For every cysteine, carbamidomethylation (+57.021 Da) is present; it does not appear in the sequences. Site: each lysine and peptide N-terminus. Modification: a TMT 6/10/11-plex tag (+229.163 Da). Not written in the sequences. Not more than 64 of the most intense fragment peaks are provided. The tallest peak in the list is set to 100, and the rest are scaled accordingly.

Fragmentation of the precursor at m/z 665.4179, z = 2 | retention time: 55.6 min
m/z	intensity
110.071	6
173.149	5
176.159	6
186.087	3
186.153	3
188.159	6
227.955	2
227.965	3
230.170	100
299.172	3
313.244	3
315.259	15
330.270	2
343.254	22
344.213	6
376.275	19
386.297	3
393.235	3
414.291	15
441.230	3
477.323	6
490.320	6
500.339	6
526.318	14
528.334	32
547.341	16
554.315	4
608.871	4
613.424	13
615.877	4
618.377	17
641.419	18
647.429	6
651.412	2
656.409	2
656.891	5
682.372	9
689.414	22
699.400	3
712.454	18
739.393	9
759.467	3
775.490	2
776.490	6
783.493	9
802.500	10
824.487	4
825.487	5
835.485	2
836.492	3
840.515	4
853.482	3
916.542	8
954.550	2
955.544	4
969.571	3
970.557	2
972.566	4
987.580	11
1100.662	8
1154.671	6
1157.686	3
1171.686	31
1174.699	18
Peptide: LANIAAGNK 99%
Modifications: only the fixed ones | Precursor mass error: +2.3 ppm | Matched intensity: 63% | Bond coverage: 8 of 8 | Precursor neutral mass: 1328.821 Da
Assigned peaks: 186.087 internal-AN | 230.170 intact tag | 299.172 internal-ANI | 315.259 a(1) | 343.254 b(1) | 376.275 y(1) | 386.297 a(2) | 414.291 b(2) | 490.320 y(2) | 500.339 a(3) | 528.334 b(3) | 547.341 y(3) | 613.424 a(4) | 618.377 y(4) | 641.419 b(4) | 656.409 precursor-H2O++ | 689.414 y(5) | 712.454 b(5) | 783.493 b(6) | 802.500 y(6) | 840.515 b(7) | 916.542 y(7) | 954.550 b(8) | 970.557 y(8)-NH3 | 987.580 y(8)

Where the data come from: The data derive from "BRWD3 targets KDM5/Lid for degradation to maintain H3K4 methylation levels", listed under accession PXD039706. This sample is of Drosophila melanogaster origin. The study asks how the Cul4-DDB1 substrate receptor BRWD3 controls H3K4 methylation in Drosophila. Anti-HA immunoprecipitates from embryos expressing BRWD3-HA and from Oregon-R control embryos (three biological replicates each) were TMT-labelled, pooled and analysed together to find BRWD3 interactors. Recorded for this sample: material: embryos; time: 18-24 h after egg laying; extract: anti-HA immunoprecipitation; mixed conditions: BRWD3-HA IP and Oregon-R control IP, 3 replicates each. Digested with trypsin. Mass spectrometer: Orbitrap Fusion. Fragmentation method: HCD.